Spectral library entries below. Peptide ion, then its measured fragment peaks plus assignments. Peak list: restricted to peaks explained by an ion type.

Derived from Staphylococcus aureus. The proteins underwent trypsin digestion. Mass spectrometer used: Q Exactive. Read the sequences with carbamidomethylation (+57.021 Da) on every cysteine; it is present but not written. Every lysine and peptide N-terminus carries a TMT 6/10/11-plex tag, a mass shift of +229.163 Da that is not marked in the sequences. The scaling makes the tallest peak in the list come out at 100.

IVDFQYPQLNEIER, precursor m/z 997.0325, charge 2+
101.071 / 4 imm Q, 112.087 / 5 imm R-17,
120.081 / 5 imm F, 136.076 / 12 imm Y,
175.119 / 40 y1, 226.118 / 15 PQ internal,
230.170 / 100 intact tag, 244.092 / 4 NE internal,
276.134 / 3 FQ internal, 304.161 / 4 y2,
315.259 / 42 a1, 339.202 / 6 PQL internal,
343.254 / 60 b1, 357.176 / 5 LNE internal,
414.328 / 6 a2, 417.245 / 14 y3,
442.322 / 26 b2, 453.245 / 6 PQLN internal,
546.288 / 4 y4, 557.349 / 90 b3,
582.288 / 11 PQLNE internal, 643.304 / 6 y5-17,
660.331 / 8 y5, 676.422 / 6 a4,
695.370 / 4 PQLNEI internal, 704.417 / 26 b4,
773.413 / 6 y6, 804.480 / 16 a5,
832.476 / 56 b5, 981.500 / 9 y8-17,
1161.588 / 28 y9, 1220.649 / 8 b8,
1272.623 / 5 y10-17, 1289.646 / 15 y10,
1333.734 / 3 b9, 1436.715 / 76 y11,
1534.713 / 4 y12-17, 1551.743 / 33 y12,
1650.810 / 47 y13
Chance of being right: 0.99

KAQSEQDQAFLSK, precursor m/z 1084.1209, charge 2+
230.170 / 100 intact tag, 376.276 / 44 y1,
463.307 / 64 y2, 559.433 / 14 a1,
576.392 / 34 y3, 587.428 / 49 b1,
630.469 / 7 a2, 658.465 / 19 b2,
723.461 / 28 y4, 758.529 / 6 a3,
786.524 / 20 b3, 794.497 / 16 y5,
845.561 / 3 a4, 873.556 / 7 b4,
904.545 / 3 y6-18, 905.532 / 10 y6-17,
922.557 / 40 y6, 974.605 / 6 a5,
1002.599 / 16 b5, 1037.582 / 8 y7,
1075.116 / 4 precursor-18^2, 1102.662 / 4 a6,
1130.657 / 10 b6, 1165.642 / 8 y8,
1245.683 / 65 b7, 1294.686 / 4 y9,
1345.747 / 5 a8, 1373.743 / 25 b8,
1381.717 / 8 y10, 1416.786 / 6 a9,
1444.780 / 32 b9, 1492.758 / 3 y11-17,
1509.773 / 4 y11, 1563.854 / 4 a10,
1580.813 / 9 y12, 1591.848 / 22 b10,
1704.931 / 7 b11, 1791.969 / 3 b12
Chance of being right: 0.99

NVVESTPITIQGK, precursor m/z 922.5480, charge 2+
230.170 / 100 intact tag, 294.181 / 7 TPI-18 internal,
312.191 / 6 TPI internal, 316.218 / 9 a1,
344.213 / 64 b1, 376.275 / 43 y1,
415.286 / 34 a2, 433.297 / 49 y2,
443.281 / 76 b2, 514.354 / 8 a3,
542.349 / 52 b3, 544.328 / 8 y3-17,
561.355 / 53 y3, 643.397 / 10 a4,
671.392 / 60 b4, 674.439 / 23 y4,
730.429 / 4 a5, 740.413 / 9 b5-18,
758.422 / 41 b5, 775.486 / 37 y5,
831.475 / 15 a6, 841.461 / 29 b6-18,
859.471 / 54 b6, 888.571 / 5 y6,
985.624 / 100 y7, 1041.614 / 4 a8,
1069.606 / 16 b8, 1086.671 / 19 y8,
1152.646 / 9 b9-18, 1170.659 / 14 b9,
1173.704 / 29 y9, 1265.731 / 7 b10-18,
1283.742 / 7 b10, 1302.747 / 32 y10,
1401.814 / 28 y11, 1411.796 / 9 b11,
1500.883 / 8 y12
Chance of being right: 0.99

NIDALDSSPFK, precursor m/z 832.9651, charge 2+
230.170 / 77 intact tag, 300.155 / 2 IDA internal,
316.218 / 12 a1, 344.212 / 59 b1,
376.275 / 42 y1, 429.302 / 21 a2,
457.297 / 23 b2, 523.343 / 6 y2,
555.297 / 3 b3-17, 572.323 / 100 b3,
615.365 / 4 a4, 620.396 / 87 y3,
643.360 / 36 b4, 707.428 / 23 y4,
728.448 / 6 a5, 756.444 / 23 b5,
776.449 / 3 y5-18, 794.460 / 67 y5,
854.446 / 3 b6-17, 871.471 / 68 b6,
891.476 / 2 y6-18, 909.486 / 26 y6,
930.509 / 3 a7, 940.492 / 5 b7-18,
958.502 / 19 b7, 1017.540 / 8 a8,
1022.571 / 14 y7, 1027.524 / 16 b8-18,
1045.534 / 22 b8, 1075.596 / 2 y8-18,
1093.608 / 34 y8, 1208.640 / 19 y9,
1261.662 / 3 a10, 1289.656 / 6 b10,
1321.716 / 9 y10
Chance of being right: 0.99

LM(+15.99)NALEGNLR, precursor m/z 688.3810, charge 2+
102.055 / 8 imm E, 112.087 / 7 imm R-17,
158.092 / 12 y1-17, 175.119 / 57 y1,
230.170 / 100 intact tag, 271.177 / 13 y2-17,
288.203 / 9 y2, 315.259 / 55 a1,
343.254 / 42 b1, 385.219 / 10 y3-17,
426.291 / 13 b2-64, 459.267 / 62 y4,
540.335 / 17 b3-64, 588.310 / 11 y5,
604.333 / 11 b3, 611.372 / 37 b4-64,
675.370 / 13 b4, 701.394 / 12 y6,
724.456 / 32 b5-64, 772.431 / 16 y7,
788.454 / 10 b5, 853.498 / 32 b6-64,
869.447 / 7 y8-17, 886.474 / 28 y8,
910.519 / 15 b7-64, 917.497 / 9 b6,
969.512 / 69 y9-64, 1024.563 / 33 b8-64,
1088.562 / 8 b8
Chance of being right: 0.99